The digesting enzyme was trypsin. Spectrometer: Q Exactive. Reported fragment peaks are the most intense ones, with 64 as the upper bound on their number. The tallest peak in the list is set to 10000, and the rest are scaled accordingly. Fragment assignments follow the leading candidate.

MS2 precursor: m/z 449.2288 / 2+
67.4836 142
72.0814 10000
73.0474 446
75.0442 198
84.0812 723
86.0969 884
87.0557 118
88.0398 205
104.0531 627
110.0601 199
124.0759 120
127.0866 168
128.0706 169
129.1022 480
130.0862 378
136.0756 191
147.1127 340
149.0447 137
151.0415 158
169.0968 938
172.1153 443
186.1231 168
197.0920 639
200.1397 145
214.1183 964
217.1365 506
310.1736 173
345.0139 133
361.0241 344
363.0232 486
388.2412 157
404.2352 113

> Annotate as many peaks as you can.
147.1127: y1 +K; 310.1736: y2 +Y; 214.1183: b2 +VN; 129.1022: y1-H2O; 130.0862: y1-NH3; 197.0920: b2-NH3; 186.1231: a2; 72.0814: immonium V; 84.0812: immonium K-NH3; 86.0969: immonium L/I; 87.0557: immonium N; 104.0531: immonium M; 136.0756: immonium Y

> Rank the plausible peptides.
VNIM[Oxidation]NYK
Posterior probability: 95%

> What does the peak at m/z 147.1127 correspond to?
m/z 147.1127: y1, the last residue (K), charge 1+.